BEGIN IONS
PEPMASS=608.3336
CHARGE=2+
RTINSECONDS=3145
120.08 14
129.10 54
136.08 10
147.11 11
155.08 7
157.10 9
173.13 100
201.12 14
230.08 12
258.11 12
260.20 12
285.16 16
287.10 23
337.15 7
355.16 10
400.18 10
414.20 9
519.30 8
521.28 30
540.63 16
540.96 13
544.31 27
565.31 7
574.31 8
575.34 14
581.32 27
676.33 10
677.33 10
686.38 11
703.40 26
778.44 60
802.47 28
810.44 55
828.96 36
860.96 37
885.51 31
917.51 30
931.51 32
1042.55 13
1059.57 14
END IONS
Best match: GVQEVQDTVLK
Assignment confidence: almost certain
Alternative assignments: n/a
Modified residues: none; Monoisotopic mass: 1214.6507 Da; Explained intensity: 32%; Bonds covered: 7 of 10; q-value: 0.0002; Protein: Neurotrophin receptor-interacting factor homolog (ZNF274, Q96GC6); Position in protein: 374-384; Organism: Homo sapiens
Peaks accounted for:
- 129.10: a(2)+
- 147.11: y(1)+
- 157.10: b(2)+
- 260.20: y(2)+
- 285.16: b(3)+
- 414.20: b(4)+
- 521.28: y(9)-H2O++
- 575.34: y(5)+
- 686.38: y(6)-NH3+
- 703.40: y(6)+
- 802.47: y(7)+
- 931.51: y(8)+
- 1042.55: y(9)-NH3+
- 1059.57: y(9)+

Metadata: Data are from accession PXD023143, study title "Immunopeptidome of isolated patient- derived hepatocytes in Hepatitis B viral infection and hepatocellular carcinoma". Sample species: Homo sapiens. The sample: extract: HLA-I bound peptides (immunoprecipitation). Was there a digestion step? No, the peptides were measured without protease treatment. The instrument was Orbitrap Fusion Lumos, and the fragmentation method was HCD.